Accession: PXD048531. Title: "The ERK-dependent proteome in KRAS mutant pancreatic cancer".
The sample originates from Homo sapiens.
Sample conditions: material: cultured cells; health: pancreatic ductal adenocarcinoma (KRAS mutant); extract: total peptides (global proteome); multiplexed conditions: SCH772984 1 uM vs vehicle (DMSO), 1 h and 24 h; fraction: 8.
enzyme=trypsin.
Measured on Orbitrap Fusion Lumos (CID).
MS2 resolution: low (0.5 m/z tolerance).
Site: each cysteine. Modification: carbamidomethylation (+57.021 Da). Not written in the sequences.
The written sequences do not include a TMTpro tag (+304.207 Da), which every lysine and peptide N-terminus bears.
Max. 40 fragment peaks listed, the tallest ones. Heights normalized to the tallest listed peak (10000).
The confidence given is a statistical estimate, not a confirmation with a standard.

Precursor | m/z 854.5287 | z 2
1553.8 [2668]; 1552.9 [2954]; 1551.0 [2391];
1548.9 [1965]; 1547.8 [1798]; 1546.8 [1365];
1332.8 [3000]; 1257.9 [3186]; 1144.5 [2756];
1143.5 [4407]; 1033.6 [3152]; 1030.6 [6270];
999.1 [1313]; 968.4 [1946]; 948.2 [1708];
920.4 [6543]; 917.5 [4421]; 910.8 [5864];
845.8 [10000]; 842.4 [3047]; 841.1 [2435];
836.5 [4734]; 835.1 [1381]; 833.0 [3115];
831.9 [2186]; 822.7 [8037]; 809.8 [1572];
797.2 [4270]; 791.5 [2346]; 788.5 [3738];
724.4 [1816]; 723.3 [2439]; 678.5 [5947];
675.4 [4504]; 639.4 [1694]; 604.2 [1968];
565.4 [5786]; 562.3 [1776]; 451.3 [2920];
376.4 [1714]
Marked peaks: 376.4 (b1), 451.3 (y1), 562.3 (b3), 565.4 (y2), 675.4 (b4), 678.5 (y3), 788.5 (b5), 791.5 (y4), 845.8 (prec-H2O 2+), 917.5 (b6), 920.4 (y5), 1030.6 (b7), 1033.6 (y6), 1332.8 (y9)
ID: AGEIIEIINK (confident, 99%)
Elemental formula: C65[13C]14H136N14[15N]4O22; Monoisotopic mass: 1707.0428 Da; Mass error: +0.0 ppm; Share of listed intensity explained: 46%; Taxon: Homo sapiens